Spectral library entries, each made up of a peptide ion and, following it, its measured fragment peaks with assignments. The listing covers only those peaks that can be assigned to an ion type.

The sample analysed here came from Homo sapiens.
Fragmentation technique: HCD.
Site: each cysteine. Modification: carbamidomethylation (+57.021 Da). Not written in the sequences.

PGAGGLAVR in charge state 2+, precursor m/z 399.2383
(127.088 727) a2,
(155.083 2422) b2,
(158.094 111) y1-NH3,
(171.114 189) int(GL),
(175.120 770) y1,
(198.126 190) a3,
(226.120 841) b3,
(257.162 180) y2-NH3,
(274.190 141) y2,
(283.143 242) b4,
(299.173 161) int(AGGL),
(328.201 226) y3-NH3,
(340.164 108) b5,
(345.228 418) y3,
(390.233 204) p-H2O 2+,
(425.254 142) a6,
(453.248 105) b6,
(458.313 282) y4,
(515.334 698) y5,
(524.288 192) b7,
(572.358 2500) y6,
(643.394 3167) y7,
(683.386 204) y8-NH3,
(700.416 10000) y8
ID confidence: very high, 99%

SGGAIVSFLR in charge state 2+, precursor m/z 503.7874
(117.066 434) a2,
(120.081 297) imm(F),
(129.066 242) int(GA),
(145.061 1493) b2,
(157.134 311) int(AI-CO),
(158.092 366) y1-NH3,
(175.119 1600) y1,
(184.072 401) b3-H2O,
(185.128 181) int(AI),
(185.165 351) int(IV-CO),
(186.087 283) int(GGA),
(202.082 6543) b3,
(207.112 170) int(SF-CO),
(213.159 168) int(IV),
(233.164 179) int(FL-CO),
(235.108 274) int(SF),
(242.149 317) int(GAI),
(245.124 2605) a4,
(255.108 1078) b4-H2O,
(261.159 138) int(FL),
(271.176 884) y2-NH3,
(273.119 4617) b4,
(288.204 327) y2,
(299.171 218) int(GGAI),
(316.165 390) int(VSF-H2O),
(334.177 172) int(VSF),
(358.208 867) a5,
(368.193 403) b5-H2O,
(386.203 717) b5,
(418.244 385) y3-NH3,
(435.272 695) y3,
(447.257 145) int(IVSF),
(522.303 5024) y4,
(603.360 576) y5-H2O,
(621.371 10000) y5,
(716.447 124) y6-H2O,
(734.456 3906) y6,
(805.495 640) y7,
(862.515 703) y8,
(919.535 195) y9
ID confidence: very high, 99%

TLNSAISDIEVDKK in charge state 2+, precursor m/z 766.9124
(129.102 1360) y1-H2O,
(147.113 603) y1,
(174.087 426) int(NS-CO),
(184.072 406) int(NS-H2O),
(187.144 10000) a2,
(201.124 311) int(IS),
(202.082 2083) int(NS),
(215.139 3796) b2,
(228.134 533) int(LN),
(243.134 422) int(IE),
(244.129 875) int(DK),
(255.109 428) int(NSA-H2O),
(257.198 363) y2-H2O,
(273.120 1802) int(NSA),
(275.208 2517) y2,
(316.151 703) int(ISD),
(329.183 1033) b3,
(358.161 323) int(DIE),
(386.204 700) int(LNSA),
(390.235 1613) y3,
(398.204 637) b4-H2O,
(416.213 604) b4,
(445.192 1190) int(SDIE),
(469.241 1273) b5-H2O,
(470.223 301) b5-NH3,
(487.251 668) b5,
(489.303 1324) y4,
(600.338 330) b6,
(618.348 1248) y5,
(731.431 1578) y6,
(846.458 993) y7,
(915.477 395) b9,
(933.490 5493) y8,
(1028.570 321) y9-H2O,
(1046.574 3665) y9,
(1117.610 1777) y10,
(1204.643 1959) y11,
(1300.678 349) y12-H2O,
(1301.669 657) y12-NH3,
(1318.685 2163) y12
ID confidence: very high, 99%

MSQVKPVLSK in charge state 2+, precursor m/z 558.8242
(129.102 2757) y1-H2O,
(130.086 1113) y1-NH3,
(147.113 2961) y1,
(191.084 1376) a2,
(197.128 180) int(PV),
(216.097 704) int(SQ),
(216.134 1373) y2-H2O,
(219.079 2002) b2,
(234.144 5699) y2,
(310.213 650) int(PVL),
(315.165 434) int(SQV),
(329.127 2527) b3-H2O,
(347.137 3943) b3,
(347.228 1679) y3,
(397.243 200) int(PVLS),
(418.211 1134) a4,
(428.193 451) b4-H2O,
(438.306 1262) int(KPVL),
(440.784 3490) y8-H2O 2+,
(441.279 4431) y8-NH3 2+,
(446.206 3589) b4,
(449.789 3863) y8 2+,
(484.299 640) y9-H2O 2+,
(485.773 180) b9 2+,
(493.305 10000) y9 2+,
(525.337 950) y5-H2O,
(543.349 6997) y5,
(549.820 8016) p-H2O 2+,
(574.305 251) b5,
(653.435 534) y6-H2O,
(671.443 6365) y6,
(865.497 242) b8-H2O,
(880.561 193) y8-H2O,
(881.550 944) y8-NH3,
(883.504 3450) b8,
(898.568 2020) y8,
(967.596 199) y9-H2O,
(968.574 246) y9-NH3,
(970.540 2069) b9,
(985.602 2694) y9
ID confidence: very high, 99%